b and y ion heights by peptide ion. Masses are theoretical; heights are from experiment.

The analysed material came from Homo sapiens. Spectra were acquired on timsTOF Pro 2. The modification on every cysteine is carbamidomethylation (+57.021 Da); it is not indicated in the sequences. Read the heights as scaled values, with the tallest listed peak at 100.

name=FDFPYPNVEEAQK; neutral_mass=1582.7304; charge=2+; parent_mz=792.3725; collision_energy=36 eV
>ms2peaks
1436.669 ... 17 [y12]; 1238.536 ... 24 [b10]; 1174.574 ... 38 [y10]; 1077.521 ... 40 [y9]
914.458 ... 100 [y8]; 817.405 ... 7 [y7]; 767.340 ... 19 [b6]; 703.362 ... 48 [y6]
670.287 ... 39 [b5]; 604.294 ... 44 [y5]; 507.224 ... 46 [b4]; 475.251 ... 40 [y4]
410.171 ... 41 [b3]; 346.208 ... 54 [y3]

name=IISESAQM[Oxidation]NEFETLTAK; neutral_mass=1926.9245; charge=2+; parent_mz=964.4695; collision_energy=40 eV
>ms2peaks
1485.689 ... 58 [y13]; 1398.657 ... 11 [y12]; 1395.610 ... 35 [b12]; 1327.620 ... 27 [y11]
1266.567 ... 82 [b11]; 1199.561 ... 64 [y10]; 1119.499 ... 45 [b10]; 1052.526 ... 18 [y9]
990.456 ... 38 [b9]; 938.483 ... 25 [y8]; 876.413 ... 60 [b8]; 809.440 ... 49 [y7]
729.378 ... 54 [b7]; 662.372 ... 61 [y6]; 601.319 ... 54 [b6]; 533.329 ... 40 [y5]
530.282 ... 36 [b5]; 443.250 ... 47 [b4]; 319.198 ... 25 [y3]; 314.207 ... 54 [b3]
218.150 ... 100 [y2]

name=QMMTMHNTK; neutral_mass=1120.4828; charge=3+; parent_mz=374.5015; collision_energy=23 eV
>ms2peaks
862.391 ... 63 [y7]; 731.350 ... 100 [y6]; 630.303 ... 77 [y5]; 499.262 ... 66 [y4]
391.147 ... 83 [b3]; 362.203 ... 61 [y3]

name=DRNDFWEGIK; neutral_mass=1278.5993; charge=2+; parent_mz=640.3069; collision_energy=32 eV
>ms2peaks
1133.501 ... 13 [b9]; 1020.417 ... 100 [b8]; 1008.479 ... 58 [y8]; 963.396 ... 10 [b7]
834.353 ... 77 [b6]; 779.409 ... 81 [y6]; 648.274 ... 64 [b5]; 632.340 ... 38 [y5]
501.205 ... 56 [b4]; 446.261 ... 10 [y4]; 317.218 ... 96 [y3]; 272.135 ... 59 [b2]